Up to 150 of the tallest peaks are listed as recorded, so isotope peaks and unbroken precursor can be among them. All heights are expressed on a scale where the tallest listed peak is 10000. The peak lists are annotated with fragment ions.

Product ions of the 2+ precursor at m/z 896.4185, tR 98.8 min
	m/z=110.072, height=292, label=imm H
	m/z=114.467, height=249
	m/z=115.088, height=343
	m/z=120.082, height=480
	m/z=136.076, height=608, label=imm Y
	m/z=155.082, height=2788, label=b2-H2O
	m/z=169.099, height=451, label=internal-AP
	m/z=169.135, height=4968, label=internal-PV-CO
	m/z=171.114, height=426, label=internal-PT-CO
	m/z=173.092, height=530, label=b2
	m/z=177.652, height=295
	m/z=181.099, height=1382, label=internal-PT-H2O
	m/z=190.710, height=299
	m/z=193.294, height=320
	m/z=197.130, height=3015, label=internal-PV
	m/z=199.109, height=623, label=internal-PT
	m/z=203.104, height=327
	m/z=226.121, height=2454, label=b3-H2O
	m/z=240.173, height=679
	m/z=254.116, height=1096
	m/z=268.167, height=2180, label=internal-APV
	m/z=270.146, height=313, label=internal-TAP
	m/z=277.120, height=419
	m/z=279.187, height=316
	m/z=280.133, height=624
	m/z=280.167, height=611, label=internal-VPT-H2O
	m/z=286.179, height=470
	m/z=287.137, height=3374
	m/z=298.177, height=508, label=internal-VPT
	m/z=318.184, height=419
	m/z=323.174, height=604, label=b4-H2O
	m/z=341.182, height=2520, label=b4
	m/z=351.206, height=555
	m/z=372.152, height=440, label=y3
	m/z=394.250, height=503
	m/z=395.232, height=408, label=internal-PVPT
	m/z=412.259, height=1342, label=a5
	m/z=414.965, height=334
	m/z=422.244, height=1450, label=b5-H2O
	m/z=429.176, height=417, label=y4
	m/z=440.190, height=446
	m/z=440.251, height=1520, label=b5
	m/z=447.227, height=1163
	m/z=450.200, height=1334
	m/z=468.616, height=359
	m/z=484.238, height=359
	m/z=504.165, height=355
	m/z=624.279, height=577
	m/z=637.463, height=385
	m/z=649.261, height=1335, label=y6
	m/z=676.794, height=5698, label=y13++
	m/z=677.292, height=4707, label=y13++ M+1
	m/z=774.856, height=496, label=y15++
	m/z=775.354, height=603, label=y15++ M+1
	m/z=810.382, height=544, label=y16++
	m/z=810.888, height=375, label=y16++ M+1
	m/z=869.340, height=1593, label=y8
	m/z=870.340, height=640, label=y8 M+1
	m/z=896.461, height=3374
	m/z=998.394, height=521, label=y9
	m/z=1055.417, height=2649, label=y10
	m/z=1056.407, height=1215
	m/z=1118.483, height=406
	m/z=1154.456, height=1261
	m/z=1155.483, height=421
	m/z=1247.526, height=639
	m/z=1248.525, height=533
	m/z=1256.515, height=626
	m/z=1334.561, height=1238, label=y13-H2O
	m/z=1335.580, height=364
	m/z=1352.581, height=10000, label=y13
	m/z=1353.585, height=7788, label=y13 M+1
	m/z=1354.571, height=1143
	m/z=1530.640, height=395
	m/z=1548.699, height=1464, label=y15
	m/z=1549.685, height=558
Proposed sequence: ATAPVPTVGEGYGYGHES
Probability correct: 99%
Mods: none
Formula: C79H114N20O28
Calculated monoisotopic mass: 1790.8111 Da
Precursor mass error: +6.3 ppm
Protein match: RNA-binding protein 4 (RBM4, Q9BWF3)
Order not fixed by the main ion series: A1-T2, P6-V8, G11-Y12, G13-Y14, H16-S18

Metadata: Biological source: Homo sapiens. Sample details: method: Q Exactive, LC-MS/MS. Fragmentation by HCD.